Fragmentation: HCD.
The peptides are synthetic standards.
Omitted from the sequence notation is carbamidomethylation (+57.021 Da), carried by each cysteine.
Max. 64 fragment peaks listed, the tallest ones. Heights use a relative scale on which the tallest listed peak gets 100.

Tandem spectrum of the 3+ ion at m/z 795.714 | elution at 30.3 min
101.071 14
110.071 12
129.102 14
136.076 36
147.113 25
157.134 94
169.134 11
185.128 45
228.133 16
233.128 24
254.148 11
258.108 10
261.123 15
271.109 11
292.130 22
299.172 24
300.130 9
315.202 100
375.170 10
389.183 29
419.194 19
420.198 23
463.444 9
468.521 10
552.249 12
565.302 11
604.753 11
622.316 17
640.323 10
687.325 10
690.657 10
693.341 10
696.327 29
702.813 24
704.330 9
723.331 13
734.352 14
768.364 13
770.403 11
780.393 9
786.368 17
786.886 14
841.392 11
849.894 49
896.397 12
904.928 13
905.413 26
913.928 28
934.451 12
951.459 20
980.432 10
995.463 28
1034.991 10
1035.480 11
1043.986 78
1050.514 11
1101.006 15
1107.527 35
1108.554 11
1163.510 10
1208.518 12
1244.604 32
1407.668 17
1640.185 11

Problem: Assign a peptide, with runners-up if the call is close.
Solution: ALNPYQYQYHGVNGSAGSYPAK
Reliability: 0.99

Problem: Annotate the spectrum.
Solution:
147.113,y1
315.202,y3
565.302,y5
622.316,y6
780.393,y8
951.459,y10
1050.514,y11
1107.527,y12
1244.604,y13
1407.668,y14
704.330,y14++
768.364,y15++
849.894,y16++
913.928,y17++
995.463,y18++
1043.986,y19++
696.327,y19+++
1101.006,y20++
185.128,b2
299.172,b3
129.102,y1-H2O
841.392,y16-NH3++
904.928,y17-H2O++
905.413,y17-NH3++
1034.991,y19-H2O++
1035.480,y19-NH3++
157.134,a2
228.133,internal-LN
233.128,internal-PY-CO
261.123,internal-PY
292.130,internal-YQ
389.183,internal-PYQ
419.194,internal-SYPA
552.249,internal-PYQY
101.071,immonium Q
110.071,immonium H
136.076,immonium Y